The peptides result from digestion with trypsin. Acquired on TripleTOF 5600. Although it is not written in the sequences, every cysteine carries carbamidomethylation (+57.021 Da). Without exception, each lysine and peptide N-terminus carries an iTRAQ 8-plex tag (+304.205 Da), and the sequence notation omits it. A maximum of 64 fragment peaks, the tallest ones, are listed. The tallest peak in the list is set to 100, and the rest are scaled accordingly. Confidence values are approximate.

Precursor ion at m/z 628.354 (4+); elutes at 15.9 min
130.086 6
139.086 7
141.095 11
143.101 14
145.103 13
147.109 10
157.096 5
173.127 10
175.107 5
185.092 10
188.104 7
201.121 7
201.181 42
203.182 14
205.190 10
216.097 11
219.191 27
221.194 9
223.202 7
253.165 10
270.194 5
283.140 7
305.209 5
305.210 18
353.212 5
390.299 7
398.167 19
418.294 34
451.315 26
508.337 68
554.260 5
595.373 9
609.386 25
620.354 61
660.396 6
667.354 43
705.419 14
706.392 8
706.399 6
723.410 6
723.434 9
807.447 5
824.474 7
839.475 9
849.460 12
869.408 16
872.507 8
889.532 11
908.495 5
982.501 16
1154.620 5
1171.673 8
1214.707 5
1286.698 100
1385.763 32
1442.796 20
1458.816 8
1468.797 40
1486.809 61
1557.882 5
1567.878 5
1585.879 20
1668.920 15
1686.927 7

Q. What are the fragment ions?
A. y1 (451.315), y2 (508.337), y3 (609.386), y4 (723.434), y5 (824.474), b1 (418.294), b3 (620.354), b5 (889.532), b8 (1171.673), b9 (1286.698), b10 (1385.763), b11 (1486.809), b12 (1585.879), b13 (1686.927), y4-H2O (705.419), y4-NH3 (706.399), y4-H2O++ (353.212), y5-NH3 (807.447), y6-NH3 (908.495), b5-NH3 (872.507), b11-H2O (1468.797), b12-H2O (1567.878), b13-H2O (1668.920), a1 (390.299), a11 (1458.816), a12 (1557.882), int VT-CO (173.127), int VT (201.121), int TN (216.097), int IR (270.194), int PGQ (283.140), int PGQD (398.167), tag ion (305.210)

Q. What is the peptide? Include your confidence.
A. ISDIRPGQDVTVTTNTGK
Confidence: 99%

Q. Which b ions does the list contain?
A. b1, b3, b5, b8, b9, b10, b11, b12 and b13.

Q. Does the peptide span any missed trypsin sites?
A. There are none.

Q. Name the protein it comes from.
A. aconitate hydratase (Ahy_A08g039624, A0A445BWT0), residues 951 to 968 (other genes whose proteins hold it: 1).